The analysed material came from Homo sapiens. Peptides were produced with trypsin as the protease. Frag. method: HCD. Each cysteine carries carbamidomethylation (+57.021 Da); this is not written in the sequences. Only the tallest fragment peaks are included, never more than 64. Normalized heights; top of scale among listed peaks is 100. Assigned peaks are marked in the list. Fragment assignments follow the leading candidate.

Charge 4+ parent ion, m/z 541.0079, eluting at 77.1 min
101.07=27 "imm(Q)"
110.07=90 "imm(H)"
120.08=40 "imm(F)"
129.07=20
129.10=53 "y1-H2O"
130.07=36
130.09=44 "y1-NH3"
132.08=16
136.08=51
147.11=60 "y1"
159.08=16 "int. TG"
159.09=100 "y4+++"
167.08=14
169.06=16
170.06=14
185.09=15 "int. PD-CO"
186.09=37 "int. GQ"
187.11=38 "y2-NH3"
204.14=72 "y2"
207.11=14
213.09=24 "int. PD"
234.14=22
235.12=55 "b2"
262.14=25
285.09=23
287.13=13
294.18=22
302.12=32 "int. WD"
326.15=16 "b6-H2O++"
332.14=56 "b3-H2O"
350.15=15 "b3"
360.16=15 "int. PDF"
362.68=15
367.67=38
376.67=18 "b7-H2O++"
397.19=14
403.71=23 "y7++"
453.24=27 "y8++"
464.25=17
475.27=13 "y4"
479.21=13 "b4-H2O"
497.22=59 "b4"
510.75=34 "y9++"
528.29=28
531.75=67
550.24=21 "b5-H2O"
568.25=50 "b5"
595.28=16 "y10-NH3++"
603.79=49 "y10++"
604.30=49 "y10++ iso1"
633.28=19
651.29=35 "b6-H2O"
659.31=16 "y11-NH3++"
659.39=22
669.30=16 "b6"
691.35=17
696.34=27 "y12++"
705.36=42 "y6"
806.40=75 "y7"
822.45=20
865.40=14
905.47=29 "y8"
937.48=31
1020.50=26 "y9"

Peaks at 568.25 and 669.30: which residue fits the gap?
The peaks are 101.05 apart, matching threonine (T) with residue mass 101.05.

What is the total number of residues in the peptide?
19 residues in total.

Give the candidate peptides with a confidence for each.
HPDFATTGQWDVTTERDGK
Assignment confidence: 0.99

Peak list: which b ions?
b2, b3, b4, b5 and b6.